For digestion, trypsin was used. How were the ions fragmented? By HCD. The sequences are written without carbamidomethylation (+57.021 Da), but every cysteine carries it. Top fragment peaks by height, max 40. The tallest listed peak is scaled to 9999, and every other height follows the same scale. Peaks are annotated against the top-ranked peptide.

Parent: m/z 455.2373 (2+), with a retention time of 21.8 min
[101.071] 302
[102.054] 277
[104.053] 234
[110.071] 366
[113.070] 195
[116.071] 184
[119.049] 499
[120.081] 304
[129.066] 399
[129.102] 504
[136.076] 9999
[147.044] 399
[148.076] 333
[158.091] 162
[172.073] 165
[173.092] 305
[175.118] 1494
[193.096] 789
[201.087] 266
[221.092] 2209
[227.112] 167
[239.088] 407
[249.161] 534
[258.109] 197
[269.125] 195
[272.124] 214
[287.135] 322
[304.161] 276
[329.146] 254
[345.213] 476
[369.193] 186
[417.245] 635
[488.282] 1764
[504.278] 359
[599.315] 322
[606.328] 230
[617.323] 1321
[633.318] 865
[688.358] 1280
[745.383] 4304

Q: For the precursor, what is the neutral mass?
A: It comes to 908.460 Da, via (m/z − 1.00728) × 2.

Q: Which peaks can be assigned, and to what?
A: y1 +R = 175.12, y2 +E = 304.16, y3 +L = 417.25, y4 +S = 504.28, y5 +E = 633.32, y1-17 = 158.09, y2-17 = 287.14, a2 = 249.16, immonium E = 102.05, immonium Y = 136.08

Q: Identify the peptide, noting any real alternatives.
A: YIESLER (confidence 0.95)

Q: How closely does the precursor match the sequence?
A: Calculation gives m/z 455.2374, hence an error of -0.3 ppm.